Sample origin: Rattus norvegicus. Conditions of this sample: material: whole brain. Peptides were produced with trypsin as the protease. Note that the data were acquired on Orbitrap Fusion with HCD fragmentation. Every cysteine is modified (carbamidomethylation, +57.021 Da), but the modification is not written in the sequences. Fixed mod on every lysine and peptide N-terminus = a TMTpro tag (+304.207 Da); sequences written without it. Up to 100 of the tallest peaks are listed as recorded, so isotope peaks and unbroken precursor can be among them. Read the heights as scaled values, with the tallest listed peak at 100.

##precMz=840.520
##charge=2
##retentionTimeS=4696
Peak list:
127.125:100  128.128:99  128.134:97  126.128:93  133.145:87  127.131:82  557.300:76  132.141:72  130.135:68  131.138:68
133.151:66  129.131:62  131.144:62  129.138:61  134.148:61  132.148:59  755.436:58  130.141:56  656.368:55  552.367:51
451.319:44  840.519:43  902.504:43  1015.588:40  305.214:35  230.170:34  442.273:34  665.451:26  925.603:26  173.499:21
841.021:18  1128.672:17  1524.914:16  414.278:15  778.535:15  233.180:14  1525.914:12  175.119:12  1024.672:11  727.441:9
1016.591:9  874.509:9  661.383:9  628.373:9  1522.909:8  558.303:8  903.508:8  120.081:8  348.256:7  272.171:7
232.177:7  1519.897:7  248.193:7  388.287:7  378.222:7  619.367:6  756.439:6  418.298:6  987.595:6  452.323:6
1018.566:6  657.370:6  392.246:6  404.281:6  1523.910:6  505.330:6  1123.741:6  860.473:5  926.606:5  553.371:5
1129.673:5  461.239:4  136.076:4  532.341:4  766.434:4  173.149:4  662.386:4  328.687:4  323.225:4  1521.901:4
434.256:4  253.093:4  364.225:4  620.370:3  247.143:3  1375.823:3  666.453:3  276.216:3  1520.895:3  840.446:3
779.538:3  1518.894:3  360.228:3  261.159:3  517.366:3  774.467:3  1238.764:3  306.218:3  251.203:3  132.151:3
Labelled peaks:
ion	m/z
immonium F	120.081
reporter ion	126.128
reporter ion	127.125
reporter ion	127.131
reporter ion	128.128
reporter ion	128.134
reporter ion	129.131
reporter ion	129.138
reporter ion	130.135
reporter ion	130.141
reporter ion	131.138
reporter ion	131.144
reporter ion	132.141
reporter ion	132.148
reporter ion	132.151
reporter ion	133.145
reporter ion	133.151
reporter ion	134.148
internal VF	247.143
internal FL	261.159
whole tag	305.214
whole tag isotope	306.218
internal VFL	360.228
b_4++	378.222
a_1	414.278
b_1	442.273
y_1	451.319
y_1 isotope	452.323
internal DVVF	461.239
y_2	552.367
y_2 isotope	553.371
b_2	557.300
b_2 isotope	558.303
a_3	628.373
b_3	656.368
b_3 isotope	657.370
y_3	665.451
y_3 isotope	666.453
a_4	727.441
b_4	755.436
b_4 isotope	756.439
y_4	778.535
y_4 isotope	779.538
p++	840.519
p++ isotope	841.021
a_5	874.509
b_5	902.504
b_5 isotope	903.508
y_5	925.603
y_5 isotope	926.606
a_6	987.595
b_6	1015.588
b_6 isotope	1016.591
y_6	1024.672
y_7	1123.741
b_7	1128.672
b_7 isotope	1129.673
y_8	1238.764
Peptide: HDVVFLITK
Match confidence: 0.99
PTMs: only the fixed ones | Chemical formula: C67[13C]14H132N14[15N]4O19 | Calculated monoisotopic mass: 1679.0267 Da | Intensity explained: 87% | Bond coverage: 8 of 8 | Protein: Clathrin heavy chain 1 (Cltc, P11442) | Location: 270-278 | Organism: Rattus norvegicus | Precursor neutral mass: 1679.025 Da | Stretches of unproven order: none